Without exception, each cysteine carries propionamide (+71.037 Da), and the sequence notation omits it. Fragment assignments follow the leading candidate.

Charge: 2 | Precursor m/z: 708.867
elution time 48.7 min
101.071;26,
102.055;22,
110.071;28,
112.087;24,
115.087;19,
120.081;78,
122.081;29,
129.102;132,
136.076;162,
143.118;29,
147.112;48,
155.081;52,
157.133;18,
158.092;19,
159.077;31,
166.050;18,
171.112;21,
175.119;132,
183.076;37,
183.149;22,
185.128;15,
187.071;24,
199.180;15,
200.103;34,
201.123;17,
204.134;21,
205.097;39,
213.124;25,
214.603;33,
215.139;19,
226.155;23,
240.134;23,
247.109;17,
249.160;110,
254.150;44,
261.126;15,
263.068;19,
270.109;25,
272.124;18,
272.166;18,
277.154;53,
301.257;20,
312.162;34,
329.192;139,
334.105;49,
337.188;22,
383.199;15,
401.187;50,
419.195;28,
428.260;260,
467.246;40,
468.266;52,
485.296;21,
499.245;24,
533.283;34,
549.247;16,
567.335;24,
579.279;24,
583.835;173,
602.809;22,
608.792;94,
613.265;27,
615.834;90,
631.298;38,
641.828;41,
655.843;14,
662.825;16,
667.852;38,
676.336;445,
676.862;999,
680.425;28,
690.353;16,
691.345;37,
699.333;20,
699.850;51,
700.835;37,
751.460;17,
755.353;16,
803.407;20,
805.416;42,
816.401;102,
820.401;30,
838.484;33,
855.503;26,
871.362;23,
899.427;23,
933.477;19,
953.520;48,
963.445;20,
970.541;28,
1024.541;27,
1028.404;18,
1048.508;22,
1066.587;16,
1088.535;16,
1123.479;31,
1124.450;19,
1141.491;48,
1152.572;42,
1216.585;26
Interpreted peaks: 175.12 y1 +R | 329.19 y3 +PG | 485.30 y4 +R | 855.50 y8 | 428.26 y8(2+) | 970.54 y9 +D | 615.83 y11(2+) +M[Oxidation]L | 187.07 b2 +AD | 334.11 b3 +M[Oxidation] | 1088.54 b10 | 158.09 y1-NH3 | 312.16 y3-NH3 | 468.27 y4-NH3 | 567.34 y5-NH3 | 680.43 y6-NH3 | 751.46 y7-NH3 | 838.48 y8-NH3 | 953.52 y9-NH3 | 1066.59 y10-NH3 | 583.84 y11-CH4SO(2+) | 270.11 b3-CH4SO | 1024.54 b10-CH4SO | 159.08 a2 | 676.86 p-CH4SO(2+) | 112.09 R-NH3 immonium
Best hit: ADM[Oxidation]LDSALVRPGR
Confidence: 0.99
Molecular formula: C58H101N19O20S; Intensity explained: 44%

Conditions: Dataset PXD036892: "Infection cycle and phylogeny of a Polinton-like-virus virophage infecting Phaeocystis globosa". Experimental condition: method: Q Exactive HF. Protease: trypsin. Fragmentation method: HCD.